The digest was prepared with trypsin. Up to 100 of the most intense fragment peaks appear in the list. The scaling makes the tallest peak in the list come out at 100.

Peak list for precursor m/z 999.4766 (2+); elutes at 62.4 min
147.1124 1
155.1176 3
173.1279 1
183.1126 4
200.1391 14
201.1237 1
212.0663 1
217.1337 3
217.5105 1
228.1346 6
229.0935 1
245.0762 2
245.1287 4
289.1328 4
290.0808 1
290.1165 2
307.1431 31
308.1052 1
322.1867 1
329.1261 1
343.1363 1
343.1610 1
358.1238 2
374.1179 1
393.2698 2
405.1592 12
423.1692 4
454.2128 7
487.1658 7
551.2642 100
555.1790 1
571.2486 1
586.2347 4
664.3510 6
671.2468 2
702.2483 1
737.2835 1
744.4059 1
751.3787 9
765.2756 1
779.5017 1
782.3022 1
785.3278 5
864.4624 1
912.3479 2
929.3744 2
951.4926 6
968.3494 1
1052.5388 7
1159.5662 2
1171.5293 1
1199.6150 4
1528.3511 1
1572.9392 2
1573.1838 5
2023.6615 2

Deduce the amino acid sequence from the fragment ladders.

Precursor m/z 999.4766 at 2+ works out to 1996.939 Da neutral mass.

y ladder from the C-terminus, baseline water + proton = 19.018:
y1 147.1124: +128.0946 = K
y2 307.1431: +160.0307 = C(+57.02)
y3 454.2128: +147.0697 = F
y4 551.2642: +97.0514 = P
y5 664.3510: +113.0868 = L/I
y6 751.3787: +87.0277 = S
y7 864.4624: +113.0837 = L/I
y8 951.4926: +87.0302 = S
y9 1052.5388: +101.0462 = T
y10 1199.6150: +147.0762 = F
Step from the last y ion to MH+: 798.33 = unidentified residues

From the N-terminus, the b series, with one proton (1.007) as its origin:
b2 228.1346: +227.1273 = a gap that fits A + R, or L/I + N, or Q + V (order open)
b3 343.1610: +115.0264 = D
b5 571.2486: +228.0876 = a gap that fits M + P, or N + N (order open)

Given the precursor mass, the b ion at 571.2486 and the y ion at 1199.6150 break bonds that are 228.09 apart: a gap that fits M + P, or N + N (order open)

So far the sequence reads <227.1273>D<228.0876><228.09>FTSLSLPFC(cam)K, with masses in place of the unread parts. L is written for L/I.

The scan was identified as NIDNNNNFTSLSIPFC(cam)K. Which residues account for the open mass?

NI accounts for the 227.1273 gap (calc. 227.127).
NN accounts for the 228.0876 gap (calc. 228.086).
NN accounts for the 228.09 gap (calc. 228.086).
Its calculated mass is 1996.931 Da, and the precursor gives 1996.939.

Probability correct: 99%
Matched peaks: [(147.11, "y1+"), (173.13, "SL-CO internal"), (183.11, "SL-H2O internal"), (200.14, "a2+"), (201.12, "SL internal"), (217.13, "PF-CO internal"), (228.13, "b2+"), (229.09, "NN internal"), (245.13, "PF internal"), (289.13, "y2-H2O+"), (290.12, "y2-NH3+"), (307.14, "y2+"), (308.11, "FC(cam) internal"), (343.14, "NNN internal"), (343.16, "b3+"), (405.16, "PFC(cam) internal"), (454.21, "y3+"), (551.26, "y4+"), (571.25, "b5+"), (664.35, "y5+"), (751.38, "y6+"), (782.30, "b7-NH3+"), (864.46, "y7+"), (929.37, "b8-NH3+"), (951.49, "y8+"), (1052.54, "y9+"), (1199.62, "y10+")]